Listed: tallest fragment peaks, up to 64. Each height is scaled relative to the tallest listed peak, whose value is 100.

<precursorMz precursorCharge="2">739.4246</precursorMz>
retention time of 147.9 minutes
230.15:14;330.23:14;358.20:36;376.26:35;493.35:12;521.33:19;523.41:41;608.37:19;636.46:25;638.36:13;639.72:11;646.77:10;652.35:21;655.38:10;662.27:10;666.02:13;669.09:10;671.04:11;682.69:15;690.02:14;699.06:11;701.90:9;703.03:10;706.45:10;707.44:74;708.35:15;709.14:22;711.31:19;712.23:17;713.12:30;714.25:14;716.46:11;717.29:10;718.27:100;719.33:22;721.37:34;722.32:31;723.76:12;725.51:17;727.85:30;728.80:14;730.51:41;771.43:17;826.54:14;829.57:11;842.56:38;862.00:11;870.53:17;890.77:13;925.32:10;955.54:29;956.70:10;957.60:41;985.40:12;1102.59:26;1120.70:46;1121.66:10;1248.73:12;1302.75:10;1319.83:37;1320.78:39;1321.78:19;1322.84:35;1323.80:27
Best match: (tmt)-QYSYALFK(tmt)
Probability correct: 0.99
Formula: C66[13C]8H110N12[15N]2O17 | Theoretical neutral mass: 1476.8382 Da | Mass error: -2.4 ppm | Bonds covered: 7 of 7 | Observed mass: 1476.835 Da | Order taken from the database: none
Fragment matches:
- 330.23: a1
- 358.20: b1
- 376.26: y1
- 493.35: a2
- 521.33: b2
- 523.41: y2
- 608.37: b3
- 636.46: y3
- 707.44: y4
- 708.35: y4 13C
- 730.51: precursor-H2O^2+
- 771.43: b4
- 842.56: b5
- 870.53: y5
- 955.54: b6
- 956.70: b6 13C
- 957.60: y6
- 1102.59: b7
- 1120.70: y7
- 1121.66: y7 13C

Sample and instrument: The material is from Mus musculus. Digestion enzyme: trypsin. Setup: Orbitrap Fusion Lumos, CID. Fragment m/z values are accurate only to about 0.5.